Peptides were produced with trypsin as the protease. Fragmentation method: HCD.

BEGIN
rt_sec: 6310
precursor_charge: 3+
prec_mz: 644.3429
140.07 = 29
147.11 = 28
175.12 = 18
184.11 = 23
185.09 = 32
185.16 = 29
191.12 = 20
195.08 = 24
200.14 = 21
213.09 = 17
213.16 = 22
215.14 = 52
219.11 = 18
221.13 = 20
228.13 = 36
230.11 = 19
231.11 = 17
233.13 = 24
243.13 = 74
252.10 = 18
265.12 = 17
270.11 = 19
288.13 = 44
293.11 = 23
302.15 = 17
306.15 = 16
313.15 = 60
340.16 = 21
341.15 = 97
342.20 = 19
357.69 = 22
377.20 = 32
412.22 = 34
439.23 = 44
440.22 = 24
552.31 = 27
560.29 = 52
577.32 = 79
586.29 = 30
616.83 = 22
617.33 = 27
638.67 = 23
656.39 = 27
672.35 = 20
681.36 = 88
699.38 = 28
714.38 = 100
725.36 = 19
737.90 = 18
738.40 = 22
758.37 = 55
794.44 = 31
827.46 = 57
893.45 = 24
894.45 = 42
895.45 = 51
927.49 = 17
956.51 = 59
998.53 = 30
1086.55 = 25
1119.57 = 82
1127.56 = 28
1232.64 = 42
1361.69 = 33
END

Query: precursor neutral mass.
Take the m/z, subtract 1.00728, multiply what remains by 3, and you get 1930.007 Da.

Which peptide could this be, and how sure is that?
QTGAVIEIYEIHSITEK
Confidence: 99%

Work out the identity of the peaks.
ion	m/z
y6	714.38
b4-NH3	341.15
y11^2	681.36
y9	1119.57
y5	577.32
int. IE	243.13
y8	956.51
y7	827.46
int. IT	215.14
y9^2	560.29
b5-H2O	439.23
y10	1232.64
int. GAV	228.13
y11	1361.69
y3	377.20
b8-H2O	794.44
int. VI-CO	185.16
y1	147.11
b7	699.38
y10^2 isotope	617.33
b6-H2O	552.31
b10-H2O	1086.55
b5-NH3	440.22
y16-NH3^2	893.45
int. YE	293.11
precursor-NH3^3	638.67
y6^2	357.69
y10^2	616.83
y12^2 isotope	738.40
int. VI	213.16
b4-H2O	340.16
y11-H2O^2	672.35
b3-NH3	270.11
int. VIE	342.20
b2	230.11
y12^2	737.90
int. YE-CO	265.12
b2-NH3	213.09

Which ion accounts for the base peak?
For m/z 714.38, the assignment is y6: the last 6 residues (HSITEK), charge 1+.

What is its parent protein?
AraC effector-binding domain-containing protein (Bd2765, Q6MJL0, Bdellovibrio bacteriovorus), residues 150 to 166.

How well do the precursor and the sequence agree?
Computed m/z 644.3422, giving +1.1 ppm error.